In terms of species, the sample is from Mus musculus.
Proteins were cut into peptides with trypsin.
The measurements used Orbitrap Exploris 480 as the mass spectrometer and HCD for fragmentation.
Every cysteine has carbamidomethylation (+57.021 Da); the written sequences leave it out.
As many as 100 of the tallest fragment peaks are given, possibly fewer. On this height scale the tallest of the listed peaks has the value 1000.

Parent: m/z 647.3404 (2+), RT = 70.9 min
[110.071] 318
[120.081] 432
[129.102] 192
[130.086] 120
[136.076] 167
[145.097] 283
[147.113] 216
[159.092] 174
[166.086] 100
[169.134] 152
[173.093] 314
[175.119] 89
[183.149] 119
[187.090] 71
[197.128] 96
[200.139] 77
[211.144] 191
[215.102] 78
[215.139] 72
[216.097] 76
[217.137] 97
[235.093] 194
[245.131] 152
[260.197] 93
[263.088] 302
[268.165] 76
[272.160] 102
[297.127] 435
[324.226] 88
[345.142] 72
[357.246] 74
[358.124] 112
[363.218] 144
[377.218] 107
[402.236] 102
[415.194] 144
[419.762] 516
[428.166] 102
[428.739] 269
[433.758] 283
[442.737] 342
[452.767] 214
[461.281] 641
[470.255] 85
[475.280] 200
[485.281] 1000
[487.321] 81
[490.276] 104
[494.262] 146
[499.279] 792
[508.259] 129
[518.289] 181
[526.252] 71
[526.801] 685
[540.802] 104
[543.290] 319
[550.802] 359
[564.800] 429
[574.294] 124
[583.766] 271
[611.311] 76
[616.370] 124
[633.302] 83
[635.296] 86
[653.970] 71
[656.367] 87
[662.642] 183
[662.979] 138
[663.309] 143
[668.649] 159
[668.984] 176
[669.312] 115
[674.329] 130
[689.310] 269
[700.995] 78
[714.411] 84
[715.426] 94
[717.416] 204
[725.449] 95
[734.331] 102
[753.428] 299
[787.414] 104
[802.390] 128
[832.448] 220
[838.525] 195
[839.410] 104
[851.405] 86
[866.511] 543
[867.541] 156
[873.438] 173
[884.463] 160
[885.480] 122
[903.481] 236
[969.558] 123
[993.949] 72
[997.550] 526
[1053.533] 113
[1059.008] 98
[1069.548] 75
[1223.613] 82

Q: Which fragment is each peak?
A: 166.086 [y1]; 297.127 [y2]; 428.166 [y3]; 415.194 [b3]; 543.290 [b4]; 753.428 [b6]; 377.218 [b6++]; 866.511 [b7]; 433.758 [b7++]; 997.550 [b8]; 499.279 [b8++]; 564.800 [b9++]; 490.276 [b8-H2O++]; 969.558 [a8]; 324.226 [PLL internal]; 120.081 [Imm-F]

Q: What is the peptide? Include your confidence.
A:
1. REEKPLLMMF | secure, 99%

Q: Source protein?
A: Protein disulfide-isomerase A5 (Pdia5, Q921X9), residues 166 to 175.